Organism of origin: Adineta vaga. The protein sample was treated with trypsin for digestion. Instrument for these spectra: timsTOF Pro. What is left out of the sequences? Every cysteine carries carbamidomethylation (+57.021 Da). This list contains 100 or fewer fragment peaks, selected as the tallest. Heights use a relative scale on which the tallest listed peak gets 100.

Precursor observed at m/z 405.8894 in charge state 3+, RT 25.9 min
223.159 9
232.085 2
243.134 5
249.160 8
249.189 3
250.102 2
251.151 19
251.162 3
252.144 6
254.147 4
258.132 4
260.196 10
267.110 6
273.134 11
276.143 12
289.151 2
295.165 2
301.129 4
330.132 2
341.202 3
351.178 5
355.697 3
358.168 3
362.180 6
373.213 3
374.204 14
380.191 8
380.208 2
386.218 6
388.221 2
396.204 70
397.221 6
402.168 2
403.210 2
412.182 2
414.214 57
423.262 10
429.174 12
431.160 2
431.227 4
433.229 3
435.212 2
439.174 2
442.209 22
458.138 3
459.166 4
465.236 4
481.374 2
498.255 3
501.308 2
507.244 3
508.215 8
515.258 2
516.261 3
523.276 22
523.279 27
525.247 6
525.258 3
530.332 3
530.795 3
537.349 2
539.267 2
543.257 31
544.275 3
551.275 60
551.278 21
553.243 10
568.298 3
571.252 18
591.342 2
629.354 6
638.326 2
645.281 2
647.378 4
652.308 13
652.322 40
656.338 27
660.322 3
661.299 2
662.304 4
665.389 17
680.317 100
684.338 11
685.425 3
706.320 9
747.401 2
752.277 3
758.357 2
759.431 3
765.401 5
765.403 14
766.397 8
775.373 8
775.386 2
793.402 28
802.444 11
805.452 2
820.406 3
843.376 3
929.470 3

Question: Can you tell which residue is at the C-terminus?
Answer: That is lysine (K).

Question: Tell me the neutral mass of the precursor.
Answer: The calculation (m/z − 1.00728) × 3 returns 1214.646 Da.

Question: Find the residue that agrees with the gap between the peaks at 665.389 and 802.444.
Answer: The peaks are 137.055 apart, matching histidine (H) with residue mass 137.059.

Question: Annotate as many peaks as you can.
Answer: 260.20 is y2 | 423.26 is y3 | 665.39 is y5 | 802.44 is y6 | 251.15 is b2 | 414.21 is b3 | 551.28 is b4 | 276.14 is b4++ | 680.32 is b5 | 793.40 is b6 | 647.38 is y5-H2O | 530.80 is y8-H2O++ | 396.20 is b3-H2O | 662.30 is b5-H2O | 775.39 is b6-H2O | 223.16 is a2 | 386.22 is a3 | 523.28 is a4 | 652.32 is a5 | 765.40 is a6 | 243.13 is internal EL | 267.11 is internal HE | 273.13 is internal YH-CO | 301.13 is internal YH | 362.18 is internal HEL-H2O | 380.19 is internal HEL | 543.26 is internal LYHE

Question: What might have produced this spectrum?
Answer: {"HLYHELYLK": 0.99}

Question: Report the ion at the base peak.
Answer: m/z: 680.317 | Ion: b5 | Description: the first 5 residues (HLYHE), charge 1+

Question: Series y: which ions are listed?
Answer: y2, y3, y5 and y6.

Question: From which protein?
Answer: Ribosomal protein L19 (EDS130_LOCUS4398, A0A813RYG1, Adineta ricciae), residues 118 to 126 (not unique: other genes encoding it, 9).